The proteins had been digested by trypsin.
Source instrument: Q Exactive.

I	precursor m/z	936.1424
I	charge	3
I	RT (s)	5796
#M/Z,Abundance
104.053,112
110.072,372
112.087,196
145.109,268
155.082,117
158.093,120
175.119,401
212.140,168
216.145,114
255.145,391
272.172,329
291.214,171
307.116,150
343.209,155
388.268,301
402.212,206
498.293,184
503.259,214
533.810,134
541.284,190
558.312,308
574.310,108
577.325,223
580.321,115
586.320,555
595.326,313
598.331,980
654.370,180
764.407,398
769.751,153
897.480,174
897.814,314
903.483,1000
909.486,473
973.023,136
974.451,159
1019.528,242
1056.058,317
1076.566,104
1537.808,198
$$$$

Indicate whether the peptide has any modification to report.
Yes, it carries an iTRAQ 4-plex tag on the N-terminus and phosphorylation on S20.

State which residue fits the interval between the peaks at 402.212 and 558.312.
Peak-to-peak difference 156.100; matches arginine (R), residue mass 156.101.

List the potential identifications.
1. [+144.1021]-AADRLPNLASPSAEGPPRPS[+79.9663]PGTAPR (prob. 99%)

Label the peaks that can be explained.
175.119 y1, 272.172 y2, 343.209 y3, 598.331 y6, 216.145 b1, 402.212 b3, 558.312 b4, 498.293 b8^2, 533.810 b9^2, 577.325 b10^2, 1537.808 b14, 973.023 b18^2, 158.093 y1-17, 255.145 y2-17, 580.321 y6-18, 764.407 y8-98, 586.320 y12-98^2, 1019.528 y21-98^2, 541.284 b4-17, 654.370 b5-17, 1056.058 b20-98^2, 903.483 prec-98^3, 155.082 internal-GP, 112.087 R-17 immonium, 145.109 intact tag

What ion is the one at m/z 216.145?
m/z 216.145, ion b1, the first residue (A), charge 1+.

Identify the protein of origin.
Target of Myb1 membrane trafficking protein (Tom1, O88746), residues 453 to 478.

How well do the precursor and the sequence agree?
Expected m/z 936.1421; deviation +0.3 ppm.

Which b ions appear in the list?
b1, b3, b4, b8, b9, b10, b14 and b18.